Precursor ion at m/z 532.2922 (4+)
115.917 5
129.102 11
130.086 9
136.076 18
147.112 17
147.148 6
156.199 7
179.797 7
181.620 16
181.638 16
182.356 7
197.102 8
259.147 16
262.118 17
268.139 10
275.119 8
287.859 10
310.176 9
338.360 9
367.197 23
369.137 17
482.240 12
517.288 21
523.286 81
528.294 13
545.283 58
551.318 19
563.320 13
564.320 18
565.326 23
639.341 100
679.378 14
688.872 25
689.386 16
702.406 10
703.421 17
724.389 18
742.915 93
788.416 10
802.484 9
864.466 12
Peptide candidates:
- QRPYPPGRPIDVAQAIGYK, secure
Modifications: none
Chemical formula: C97H152N28O26
Calculated mass: 2125.1433 Da
Error: -1.7 ppm
Intensity explained: 56%
Cleavages seen: 9 of 18
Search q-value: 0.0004
Neutral mass: 2125.140 Da
What each peak is: 129.102 is y1-H2O+, 130.086 is y1-NH3+, 136.076 is immonium Y, 147.112 is y1+, 268.139 is b2-NH3+, 310.176 is y2+, 367.197 is y3+, 517.288 is a4+, 545.283 is b4+, 551.318 is y5+, 639.341 is b11++, 679.378 is y6+, 688.872 is b12++, 724.389 is b13++, 742.915 is y14++, 788.416 is b14++, 864.466 is y16-NH3++

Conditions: In terms of species, the sample is from Arabidopsis thaliana. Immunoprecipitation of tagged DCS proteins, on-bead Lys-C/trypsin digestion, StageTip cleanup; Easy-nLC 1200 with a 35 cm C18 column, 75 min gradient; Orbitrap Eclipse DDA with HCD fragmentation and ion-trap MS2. Sample details: genotype: DCS3 overexpression (HA tag); treatment: immunoprecipitation bait DCS3 (HA tag). Proteolysis: trypsin. Peptides were fragmented with HCD.